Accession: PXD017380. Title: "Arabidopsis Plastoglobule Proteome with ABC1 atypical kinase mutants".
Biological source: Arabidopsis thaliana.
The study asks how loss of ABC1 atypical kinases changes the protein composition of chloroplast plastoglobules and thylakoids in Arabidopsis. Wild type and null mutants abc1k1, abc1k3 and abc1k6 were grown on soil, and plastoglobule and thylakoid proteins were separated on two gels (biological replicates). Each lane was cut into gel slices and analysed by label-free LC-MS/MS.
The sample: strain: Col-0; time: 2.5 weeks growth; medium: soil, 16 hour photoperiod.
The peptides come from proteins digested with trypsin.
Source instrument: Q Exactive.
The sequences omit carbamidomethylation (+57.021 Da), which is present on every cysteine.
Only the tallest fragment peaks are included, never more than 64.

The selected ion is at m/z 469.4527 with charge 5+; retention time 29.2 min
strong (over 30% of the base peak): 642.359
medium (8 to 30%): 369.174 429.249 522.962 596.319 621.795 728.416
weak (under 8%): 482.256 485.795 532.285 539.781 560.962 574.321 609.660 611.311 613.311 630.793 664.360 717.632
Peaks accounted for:
* 642.359 = y5
* 429.249 = y7 2+ +SK
* 485.795 = y8 2+ +L
* 664.360 = y11 2+ +EDL
* 728.416 = y12 2+ +K
* 630.793 = b10 2+
* 369.174 = b3-H2O
* 482.256 = b4-H2O
* 611.311 = b5-H2O
* 621.795 = b10-H2O 2+
Assignment: EKEIEMQKEDLLSKPEQIR
Posterior probability: 90%
Theoretical neutral mass: 2342.2152 Da; Precursor mass error: +5.1 ppm; Bonds covered: 6 of 18; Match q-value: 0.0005; Neutral mass: 2342.227 Da; Residues the ladder does not order: E1-Q7, E9-D10, S13-K14, P15-R19